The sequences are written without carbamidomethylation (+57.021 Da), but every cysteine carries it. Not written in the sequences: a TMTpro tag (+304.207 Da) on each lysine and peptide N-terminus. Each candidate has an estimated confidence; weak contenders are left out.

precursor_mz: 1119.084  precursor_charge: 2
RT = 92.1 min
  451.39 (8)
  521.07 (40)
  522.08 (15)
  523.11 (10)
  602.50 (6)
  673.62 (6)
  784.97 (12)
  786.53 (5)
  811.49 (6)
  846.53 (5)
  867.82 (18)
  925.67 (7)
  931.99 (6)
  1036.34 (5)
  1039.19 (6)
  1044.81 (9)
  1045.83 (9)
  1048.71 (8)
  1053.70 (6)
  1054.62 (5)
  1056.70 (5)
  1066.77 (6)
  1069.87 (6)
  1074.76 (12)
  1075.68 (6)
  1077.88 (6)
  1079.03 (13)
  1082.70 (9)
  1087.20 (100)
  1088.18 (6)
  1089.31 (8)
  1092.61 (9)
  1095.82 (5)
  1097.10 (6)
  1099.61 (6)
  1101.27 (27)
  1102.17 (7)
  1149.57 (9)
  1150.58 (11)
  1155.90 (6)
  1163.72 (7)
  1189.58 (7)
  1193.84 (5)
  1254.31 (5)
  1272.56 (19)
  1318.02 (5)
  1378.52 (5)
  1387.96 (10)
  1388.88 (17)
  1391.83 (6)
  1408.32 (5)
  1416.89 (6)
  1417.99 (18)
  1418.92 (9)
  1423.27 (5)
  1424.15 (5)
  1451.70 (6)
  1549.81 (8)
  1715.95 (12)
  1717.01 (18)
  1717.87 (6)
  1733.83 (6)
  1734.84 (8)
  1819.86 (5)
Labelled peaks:
- y8, 846.53
- y10, 1074.76
- y11, 1189.58
- y13, 1451.70
- y17, 1819.86
- b3, 602.50
- b4, 673.62
- b5, 786.53
- b7, 1048.71
- b8, 1163.72
- b10, 1391.83
- y10 13C, 1075.68
Ranked matches: {"LLAALM[+15.9949]DDEVGSGEDLLR": 0.90}
Theoretical neutral mass: 2236.1582 Da | Matched intensity: 12% | Cleavages seen: 7 of 17 | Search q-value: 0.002 | Organism: Homo sapiens | Neutral mass: 2236.153 Da | Residues whose order the peaks leave open: L2-A3, M6-D7, E9-V10, G11-R18

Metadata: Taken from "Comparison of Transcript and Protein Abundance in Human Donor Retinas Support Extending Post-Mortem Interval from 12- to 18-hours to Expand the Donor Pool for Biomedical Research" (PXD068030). Biological source: Homo sapiens. Retina punches were lysed in SDS/TEAB by bead beating and sonication, then S-Trap trypsin digested and TMTpro 16-plex labelled. The mixture was split into 20 online high-pH fractions, then run on low-pH 140-min RP LC on an Orbitrap Eclipse with SPS-MS3. Recorded for this sample: material: retina (macular punch inferior to fovea); mixed in multiplex: post-mortem interval 12 h and 18 h, 7 donors; fraction: high pH fraction 22% acetonitrile. Digestion: trypsin. MS instrument: Orbitrap Eclipse | fragmentation: CID. The fragment scans are low resolution (about ±0.5 m/z).